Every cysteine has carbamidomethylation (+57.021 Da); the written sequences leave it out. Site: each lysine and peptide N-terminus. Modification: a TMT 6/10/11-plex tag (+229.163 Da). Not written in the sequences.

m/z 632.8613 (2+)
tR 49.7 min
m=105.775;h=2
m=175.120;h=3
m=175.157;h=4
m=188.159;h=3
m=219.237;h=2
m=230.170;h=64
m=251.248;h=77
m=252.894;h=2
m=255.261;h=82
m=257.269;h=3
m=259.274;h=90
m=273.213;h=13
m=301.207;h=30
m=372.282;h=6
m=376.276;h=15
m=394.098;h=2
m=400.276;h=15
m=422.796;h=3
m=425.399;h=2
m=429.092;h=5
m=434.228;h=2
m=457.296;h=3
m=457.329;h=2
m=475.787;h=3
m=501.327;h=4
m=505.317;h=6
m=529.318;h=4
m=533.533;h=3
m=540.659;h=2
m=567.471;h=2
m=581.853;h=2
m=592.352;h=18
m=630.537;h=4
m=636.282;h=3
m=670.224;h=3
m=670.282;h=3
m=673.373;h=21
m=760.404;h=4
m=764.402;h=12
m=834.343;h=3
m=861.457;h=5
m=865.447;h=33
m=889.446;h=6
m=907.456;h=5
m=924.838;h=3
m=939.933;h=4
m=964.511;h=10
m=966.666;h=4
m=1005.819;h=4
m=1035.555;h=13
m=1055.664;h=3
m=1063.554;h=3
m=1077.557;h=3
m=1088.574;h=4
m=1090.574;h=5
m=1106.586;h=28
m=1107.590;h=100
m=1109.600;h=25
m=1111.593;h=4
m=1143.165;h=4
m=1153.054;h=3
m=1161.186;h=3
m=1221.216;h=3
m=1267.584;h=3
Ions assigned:
- tag ion, 230.170
- a1, 273.213
- b1, 301.207
- a2, 372.282
- y1, 376.276
- b2, 400.276
- b3, 501.327
- y2, 505.317
- y3, 592.352
- b5, 673.373
- b6, 760.404
- y5, 764.402
- a7, 861.457
- y6, 865.447
- b7, 889.446
- y7, 964.511
Best match: AVTGDSEK (confidence 98%)
Modifications: only the fixed ones
Molecular formula: C48[13C]8H95N11[15N]2O19
Calculated monoisotopic mass: 1263.7076 Da
Precursor error: +0.3 ppm
Protein's organism: Mytilus galloprovincialis
Order taken from the database: G4-D5

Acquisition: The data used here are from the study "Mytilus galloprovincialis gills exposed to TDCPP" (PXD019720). The specimen is from Mytilus galloprovincialis. Recorded for this sample: run type: fraction series; material: gills; mixed conditions: control, solvent control (acetone) and TDCPP 10 µg/L at 7 and 28 days; extract: high pH reversed-phase peptide fraction; fraction: fraction 2. The enzyme used for digestion was trypsin. Tandem mass spectra were obtained on LTQ Orbitrap Elite.